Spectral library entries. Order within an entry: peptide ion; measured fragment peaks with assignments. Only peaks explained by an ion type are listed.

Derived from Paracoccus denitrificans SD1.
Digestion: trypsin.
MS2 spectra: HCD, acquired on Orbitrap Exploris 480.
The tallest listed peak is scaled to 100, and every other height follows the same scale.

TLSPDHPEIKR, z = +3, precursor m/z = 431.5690
102.055 (rel. int. 2.1) "imm E"
110.072 (rel. int. 32.6) "imm H"
175.119 (rel. int. 16.9) "y1"
187.144 (rel. int. 100.0) "a2"
201.123 (rel. int. 4.6) "int. LS"
215.139 (rel. int. 19.8) "b2"
235.119 (rel. int. 3.3) "int. HP"
253.093 (rel. int. 4.8) "int. DH"
300.118 (rel. int. 3.4) "int. SPD"
302.171 (rel. int. 2.1) "b3"
321.700 (rel. int. 5.8) "y5++"
331.182 (rel. int. 4.6) "y8+++"
350.144 (rel. int. 2.1) "int. PDH"
381.224 (rel. int. 2.2) "y6-H2O++"
390.229 (rel. int. 20.5) "y6++"
416.297 (rel. int. 4.7) "y3"
437.179 (rel. int. 6.8) "int. SPDH"
447.744 (rel. int. 6.3) "y7++"
487.263 (rel. int. 5.6) "y8-H2O++"
496.269 (rel. int. 22.7) "y8++"
530.780 (rel. int. 6.0) "y9-H2O++"
539.785 (rel. int. 51.6) "y9++"
642.393 (rel. int. 48.9) "y5"
779.448 (rel. int. 8.3) "y6"
894.473 (rel. int. 4.1) "y7"
Chance of being right: 99%

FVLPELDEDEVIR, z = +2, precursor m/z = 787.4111
120.081 (rel. int. 22.4) "imm F"
175.119 (rel. int. 12.1) "y1"
183.149 (rel. int. 5.0) "int. LP-CO"
199.108 (rel. int. 14.5) "int. PE-CO"
211.143 (rel. int. 3.3) "int. LP"
219.149 (rel. int. 56.7) "a2"
227.102 (rel. int. 24.0) "int. PE"
247.144 (rel. int. 82.5) "b2"
340.187 (rel. int. 8.9) "int. LPE"
360.228 (rel. int. 6.2) "b3"
455.214 (rel. int. 5.1) "int. PELD"
516.316 (rel. int. 7.3) "y4"
598.793 (rel. int. 4.1) "y10-H2O++"
607.798 (rel. int. 77.4) "y10++"
631.340 (rel. int. 5.2) "y5"
664.340 (rel. int. 17.5) "y11++"
760.383 (rel. int. 11.6) "y6"
875.411 (rel. int. 22.4) "y7"
988.498 (rel. int. 25.5) "y8"
1117.539 (rel. int. 16.1) "y9"
1214.589 (rel. int. 100.0) "y10"
1327.671 (rel. int. 14.5) "y11"
Chance of being right: 99%

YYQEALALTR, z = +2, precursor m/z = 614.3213
86.097 (rel. int. 18.5) "imm L/I"
101.071 (rel. int. 26.4) "imm Q"
136.076 (rel. int. 100.0) "imm Y"
175.119 (rel. int. 12.6) "y1"
230.114 (rel. int. 3.7) "int. QE-CO"
240.098 (rel. int. 1.7) "int. QE-H2O"
258.107 (rel. int. 6.5) "int. QE"
276.166 (rel. int. 7.7) "y2"
292.129 (rel. int. 9.7) "int. YQ"
299.139 (rel. int. 72.7) "a2"
327.134 (rel. int. 11.4) "b2"
329.145 (rel. int. 4.2) "int. QEA"
389.251 (rel. int. 12.2) "y3"
442.253 (rel. int. 23.9) "y8-H2O++"
455.193 (rel. int. 5.2) "b3"
460.288 (rel. int. 25.7) "y4"
573.372 (rel. int. 19.7) "y5"
644.409 (rel. int. 34.5) "y6"
755.438 (rel. int. 3.6) "y7-H2O"
773.451 (rel. int. 51.6) "y7"
883.495 (rel. int. 4.5) "y8-H2O"
884.486 (rel. int. 12.2) "y8-NH3"
901.510 (rel. int. 64.4) "y8"
1064.575 (rel. int. 10.2) "y9"
Chance of being right: 99%

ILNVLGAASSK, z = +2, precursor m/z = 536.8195
84.081 (rel. int. 6.8) "imm K-NH3"
86.097 (rel. int. 100.0) "imm L/I"
129.102 (rel. int. 6.0) "y1-H2O"
147.113 (rel. int. 4.7) "y1"
186.124 (rel. int. 8.9) "int. NV-CO"
199.181 (rel. int. 56.7) "a2"
214.119 (rel. int. 5.7) "int. NV"
227.175 (rel. int. 25.5) "b2"
228.134 (rel. int. 5.6) "int. LN"
321.178 (rel. int. 6.5) "y3"
327.204 (rel. int. 5.3) "int. LNV"
341.218 (rel. int. 15.8) "b3"
392.216 (rel. int. 4.4) "y4"
520.273 (rel. int. 22.9) "y6"
633.357 (rel. int. 25.3) "y7"
732.424 (rel. int. 8.2) "y8"
846.468 (rel. int. 29.9) "y9"
959.553 (rel. int. 7.0) "y10"
Chance of being right: 99%

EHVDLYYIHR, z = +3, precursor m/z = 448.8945
110.072 (rel. int. 24.4) "imm H"
136.076 (rel. int. 100.0) "imm Y"
175.119 (rel. int. 20.5) "y1"
249.098 (rel. int. 10.8) "b2-H2O"
251.151 (rel. int. 6.7) "int. IH"
267.109 (rel. int. 10.1) "b2"
312.178 (rel. int. 21.2) "y2"
425.263 (rel. int. 25.0) "y3"
463.193 (rel. int. 15.1) "b4-H2O"
481.203 (rel. int. 7.8) "b4"
566.289 (rel. int. 28.1) "a5"
576.278 (rel. int. 5.9) "b5-H2O"
588.325 (rel. int. 27.9) "y4"
594.289 (rel. int. 11.2) "b5"
751.387 (rel. int. 4.8) "y5"
757.350 (rel. int. 6.4) "b6"
Chance of being right: 99%

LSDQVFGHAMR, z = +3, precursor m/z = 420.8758
101.071 (rel. int. 45.5) "imm Q"
104.053 (rel. int. 8.4) "imm M"
110.072 (rel. int. 16.5) "imm H"
120.081 (rel. int. 32.1) "imm F"
173.128 (rel. int. 37.0) "a2"
175.119 (rel. int. 40.7) "y1"
201.124 (rel. int. 13.0) "b2"
203.066 (rel. int. 12.6) "int. SD"
244.093 (rel. int. 39.0) "int. DQ"
257.632 (rel. int. 11.4) "y4++"
286.142 (rel. int. 11.1) "y5++"
331.125 (rel. int. 33.8) "int. SDQ"
359.677 (rel. int. 16.7) "y6++"
377.196 (rel. int. 14.7) "y3"
409.211 (rel. int. 9.5) "y7++"
430.192 (rel. int. 8.9) "int. SDQV"
464.726 (rel. int. 31.3) "y8-NH3++"
514.255 (rel. int. 13.4) "y4"
571.277 (rel. int. 46.5) "y5"
574.268 (rel. int. 16.7) "y10++"
718.345 (rel. int. 100.0) "y6"
817.412 (rel. int. 33.7) "y7"
Chance of being right: 99%